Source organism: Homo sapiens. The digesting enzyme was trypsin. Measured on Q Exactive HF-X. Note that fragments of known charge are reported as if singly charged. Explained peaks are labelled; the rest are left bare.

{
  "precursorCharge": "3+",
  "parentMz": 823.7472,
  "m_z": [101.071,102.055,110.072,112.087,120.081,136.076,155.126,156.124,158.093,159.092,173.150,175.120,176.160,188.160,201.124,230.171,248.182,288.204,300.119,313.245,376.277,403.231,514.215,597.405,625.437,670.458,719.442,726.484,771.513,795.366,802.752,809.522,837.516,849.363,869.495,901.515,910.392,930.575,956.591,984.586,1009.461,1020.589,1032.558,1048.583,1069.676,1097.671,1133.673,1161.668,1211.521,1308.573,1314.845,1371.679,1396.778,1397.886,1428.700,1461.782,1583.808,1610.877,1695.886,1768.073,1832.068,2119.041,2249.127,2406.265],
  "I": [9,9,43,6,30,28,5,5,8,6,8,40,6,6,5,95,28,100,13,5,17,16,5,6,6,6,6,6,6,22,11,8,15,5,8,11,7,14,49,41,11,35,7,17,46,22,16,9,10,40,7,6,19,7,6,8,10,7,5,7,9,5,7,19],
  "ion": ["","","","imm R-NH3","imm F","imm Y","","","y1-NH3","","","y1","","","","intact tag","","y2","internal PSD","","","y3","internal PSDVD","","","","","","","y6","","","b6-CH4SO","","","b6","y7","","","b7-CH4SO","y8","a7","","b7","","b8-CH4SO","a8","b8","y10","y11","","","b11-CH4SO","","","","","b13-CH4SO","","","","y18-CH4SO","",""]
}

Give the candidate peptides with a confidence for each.
(tmt)-GRPITM(ox)FIPSDVDNYDDIR (very high)

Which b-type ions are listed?
b6, b7 and b8.

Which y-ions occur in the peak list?
y1, y2, y3, y6, y7, y8, y10 and y11.

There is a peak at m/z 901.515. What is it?
m/z 901.515 is due to b6, that is, the first 6 residues (GRPITM), charge 1+.